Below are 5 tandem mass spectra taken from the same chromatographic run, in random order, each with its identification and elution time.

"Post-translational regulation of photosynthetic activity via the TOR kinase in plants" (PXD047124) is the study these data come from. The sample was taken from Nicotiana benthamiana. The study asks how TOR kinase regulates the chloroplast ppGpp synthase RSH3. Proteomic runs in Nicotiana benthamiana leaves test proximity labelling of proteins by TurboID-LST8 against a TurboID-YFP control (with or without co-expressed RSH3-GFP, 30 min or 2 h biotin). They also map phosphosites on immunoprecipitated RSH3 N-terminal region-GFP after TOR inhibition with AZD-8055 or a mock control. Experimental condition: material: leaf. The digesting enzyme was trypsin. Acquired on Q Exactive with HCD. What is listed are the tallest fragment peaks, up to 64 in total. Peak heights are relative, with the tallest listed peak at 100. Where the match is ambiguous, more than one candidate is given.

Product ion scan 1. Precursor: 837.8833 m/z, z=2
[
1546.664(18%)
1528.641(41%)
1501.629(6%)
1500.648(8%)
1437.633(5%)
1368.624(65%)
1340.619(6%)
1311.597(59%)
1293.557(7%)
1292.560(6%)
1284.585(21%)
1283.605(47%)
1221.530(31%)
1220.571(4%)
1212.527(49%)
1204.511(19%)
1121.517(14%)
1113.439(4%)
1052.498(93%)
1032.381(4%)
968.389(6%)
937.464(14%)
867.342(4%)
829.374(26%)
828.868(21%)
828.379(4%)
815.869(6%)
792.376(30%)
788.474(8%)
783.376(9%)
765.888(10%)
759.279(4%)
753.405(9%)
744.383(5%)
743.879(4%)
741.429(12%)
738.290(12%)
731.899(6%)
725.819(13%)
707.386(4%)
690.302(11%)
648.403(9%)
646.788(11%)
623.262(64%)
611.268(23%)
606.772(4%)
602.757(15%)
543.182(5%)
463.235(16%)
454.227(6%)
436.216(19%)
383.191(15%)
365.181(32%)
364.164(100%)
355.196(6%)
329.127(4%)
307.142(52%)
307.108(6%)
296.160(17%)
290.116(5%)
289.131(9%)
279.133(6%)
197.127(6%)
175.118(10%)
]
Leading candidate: [Gln->pyro-Glu]-QIASAPRTEDC[Carbamidomethyl]VGC[Carbamidomethyl]K, 99%
Assigned peaks: {"307.14": "y2 +C[Carbamidomethyl]K", "364.16": "y3 +G", "463.24": "y4 +V", "623.26": "y5 +C[Carbamidomethyl]", "738.29": "y6 +D", "867.34": "y7 +E", "968.39": "y8 +T", "1221.53": "y10 +PR", "611.27": "y10^2", "1292.56": "y11 +A", "646.79": "y11^2", "690.30": "y12^2 +S", "725.82": "y13^2 +A", "296.16": "b3 +[Gln->pyro-Glu]-QIA", "383.19": "b4 +S", "454.23": "b5 +A", "707.39": "b7 +PR", "937.46": "b9 +TE", "1052.50": "b10 +D", "1212.53": "b11 +C[Carbamidomethyl]", "606.77": "b11^2", "1311.60": "b12 +V", "1368.62": "b13 +G", "1528.64": "b14 +C[Carbamidomethyl]", "289.13": "y2-H2O", "290.12": "y2-NH3", "1204.51": "y10-NH3", "602.76": "y10-NH3^2", "279.13": "b3-NH3", "365.18": "b4-H2O", "436.22": "b5-H2O", "197.13": "a2", "355.20": "a4", "1283.61": "a12", "1340.62": "a13", "1500.65": "a14", "828.87": "precursor-H2O^2", "829.37": "precursor-NH3^2", "1293.56": "y11 iso1"}
RT (min): 18.9

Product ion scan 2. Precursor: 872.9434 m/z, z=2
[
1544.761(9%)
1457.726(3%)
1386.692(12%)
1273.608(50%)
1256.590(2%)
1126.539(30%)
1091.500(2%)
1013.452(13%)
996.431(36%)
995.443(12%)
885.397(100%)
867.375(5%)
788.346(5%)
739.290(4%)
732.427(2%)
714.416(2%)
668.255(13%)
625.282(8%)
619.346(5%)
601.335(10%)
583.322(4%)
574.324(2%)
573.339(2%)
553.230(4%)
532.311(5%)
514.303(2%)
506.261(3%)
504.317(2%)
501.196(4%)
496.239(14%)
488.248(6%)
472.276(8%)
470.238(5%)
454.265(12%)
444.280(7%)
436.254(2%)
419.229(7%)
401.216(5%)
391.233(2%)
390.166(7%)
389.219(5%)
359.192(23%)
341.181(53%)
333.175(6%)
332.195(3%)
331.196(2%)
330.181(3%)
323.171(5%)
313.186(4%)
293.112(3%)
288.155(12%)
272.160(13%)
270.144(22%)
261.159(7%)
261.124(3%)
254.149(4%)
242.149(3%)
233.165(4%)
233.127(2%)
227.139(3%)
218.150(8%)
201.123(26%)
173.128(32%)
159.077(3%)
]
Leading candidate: SISAIFLQPYEYDAK, 99%
Assigned peaks: {"218.15": "y2 +AK", "333.18": "y3 +D", "496.24": "y4 +Y", "625.28": "y5 +E", "788.35": "y6 +Y", "885.40": "y7 +P", "1013.45": "y8 +Q", "1126.54": "y9 +L", "1273.61": "y10 +F", "1386.69": "y11 +I", "1457.73": "y12 +A", "1544.76": "y13 +S", "201.12": "b2 +SI", "288.16": "b3 +S", "359.19": "b4 +A", "472.28": "b5 +I", "619.35": "b6 +F", "732.43": "b7 +L", "995.44": "y8-H2O", "996.43": "y8-NH3", "1256.59": "y10-NH3", "270.14": "b3-H2O", "341.18": "b4-H2O", "454.27": "b5-H2O", "601.34": "b6-H2O", "714.42": "b7-H2O", "173.13": "a2", "331.20": "a4", "444.28": "a5", "159.08": "internal-SA", "233.13": "internal-PY-CO", "233.17": "internal-IF-CO", "242.15": "internal-LQ", "254.15": "internal-ISA-H2O", "261.12": "internal-PY", "261.16": "internal-IF", "272.16": "internal-ISA", "293.11": "internal-YE", "332.20": "internal-AIF", "389.22": "internal-FLQ", "390.17": "internal-PYE", "419.23": "internal-SAIF", "553.23": "internal-PYEY", "668.26": "internal-PYEYD", "739.29": "internal-PYEYDA"}
RT (min): 39.9

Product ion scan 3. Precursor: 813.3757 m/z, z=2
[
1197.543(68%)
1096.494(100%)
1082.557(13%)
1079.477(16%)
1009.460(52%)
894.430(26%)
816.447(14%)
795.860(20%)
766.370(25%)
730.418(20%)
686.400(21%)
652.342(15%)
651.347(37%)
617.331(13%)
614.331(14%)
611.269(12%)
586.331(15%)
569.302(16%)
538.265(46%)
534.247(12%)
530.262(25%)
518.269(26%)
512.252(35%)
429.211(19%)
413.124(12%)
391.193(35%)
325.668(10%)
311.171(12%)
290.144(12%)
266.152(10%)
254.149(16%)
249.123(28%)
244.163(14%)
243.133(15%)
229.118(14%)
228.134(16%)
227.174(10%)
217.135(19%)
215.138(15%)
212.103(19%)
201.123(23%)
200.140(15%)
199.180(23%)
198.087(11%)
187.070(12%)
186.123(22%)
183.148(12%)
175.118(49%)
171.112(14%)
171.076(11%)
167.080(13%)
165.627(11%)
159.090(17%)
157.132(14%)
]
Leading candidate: [Gln->pyro-Glu]-QGLFTSDQDLFTDR, 99%
Assigned peaks: {"175.12": "y1 +R", "290.14": "y2 +D", "391.19": "y3 +T", "538.27": "y4 +F", "651.35": "y5 +L", "766.37": "y6 +D", "894.43": "y7 +Q", "1009.46": "y8 +D", "1096.49": "y9 +S", "1197.54": "y10 +T", "429.21": "b4", "530.26": "b5 +T", "1079.48": "y9-NH3", "512.25": "b5-H2O", "254.15": "a3", "171.11": "internal-GL", "201.12": "internal-DL-CO", "229.12": "internal-DL", "249.12": "internal-FT"}
RT (min): 46.0

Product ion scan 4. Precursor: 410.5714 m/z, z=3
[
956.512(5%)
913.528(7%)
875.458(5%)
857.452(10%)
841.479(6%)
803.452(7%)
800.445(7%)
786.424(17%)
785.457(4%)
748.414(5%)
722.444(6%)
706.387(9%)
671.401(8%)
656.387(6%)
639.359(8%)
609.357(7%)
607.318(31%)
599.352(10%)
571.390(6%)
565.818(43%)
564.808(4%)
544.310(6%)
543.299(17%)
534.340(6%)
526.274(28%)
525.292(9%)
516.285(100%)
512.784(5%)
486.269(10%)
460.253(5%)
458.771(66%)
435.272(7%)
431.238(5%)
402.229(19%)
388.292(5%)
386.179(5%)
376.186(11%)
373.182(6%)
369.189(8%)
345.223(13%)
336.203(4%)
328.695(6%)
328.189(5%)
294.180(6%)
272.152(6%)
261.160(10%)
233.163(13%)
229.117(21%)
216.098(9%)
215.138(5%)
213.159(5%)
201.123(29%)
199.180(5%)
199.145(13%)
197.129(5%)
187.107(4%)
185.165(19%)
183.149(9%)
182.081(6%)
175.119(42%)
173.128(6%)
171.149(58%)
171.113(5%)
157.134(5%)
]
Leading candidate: VVDIFIPRDR, 99%
Assigned peaks: {"175.12": "y1 +R", "543.30": "y4 +PRD", "272.15": "y4^2", "656.39": "y5 +I", "328.70": "y5^2", "803.45": "y6 +F", "402.23": "y6^2", "458.77": "y7^2 +I", "516.29": "y8^2 +D", "565.82": "y9^2 +V", "199.15": "b2 +VV", "525.29": "y4-H2O", "526.27": "y4-NH3", "639.36": "y5-NH3", "786.42": "y6-NH3", "171.15": "a2", "201.12": "internal-DI-CO", "229.12": "internal-DI", "233.16": "internal-IF-CO", "261.16": "internal-IF", "328.19": "internal-VDI", "369.19": "internal-PRD", "376.19": "internal-DIF"}
RT (min): 27.1

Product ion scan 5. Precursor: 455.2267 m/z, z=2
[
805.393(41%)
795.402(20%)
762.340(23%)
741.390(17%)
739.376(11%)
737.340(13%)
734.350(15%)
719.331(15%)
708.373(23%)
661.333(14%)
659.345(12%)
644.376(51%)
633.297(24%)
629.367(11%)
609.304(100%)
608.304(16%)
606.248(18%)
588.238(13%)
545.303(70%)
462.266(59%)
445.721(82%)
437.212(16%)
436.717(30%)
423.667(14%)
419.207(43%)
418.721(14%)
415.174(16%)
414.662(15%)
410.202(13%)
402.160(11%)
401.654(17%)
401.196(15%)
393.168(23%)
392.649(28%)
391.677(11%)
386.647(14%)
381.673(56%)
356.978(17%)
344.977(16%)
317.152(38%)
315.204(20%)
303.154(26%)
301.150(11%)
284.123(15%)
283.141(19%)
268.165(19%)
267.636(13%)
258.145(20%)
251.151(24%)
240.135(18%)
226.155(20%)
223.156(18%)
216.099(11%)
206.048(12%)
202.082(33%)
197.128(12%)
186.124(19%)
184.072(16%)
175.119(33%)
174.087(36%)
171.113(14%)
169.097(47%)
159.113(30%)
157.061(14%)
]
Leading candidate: NSVM[Oxidation]STVR, 99%
Assigned peaks: {"175.12": "y1 +R", "462.27": "y4 +STV", "609.30": "y5 +M[Oxidation]", "708.37": "y6 +V", "795.40": "y7 +S", "202.08": "b2 +NS", "301.15": "b3 +V", "545.30": "y5-CH4SO", "644.38": "y6-CH4SO", "184.07": "b2-H2O", "283.14": "b3-H2O", "284.12": "b3-NH3", "174.09": "a2"}
RT (min): 10.7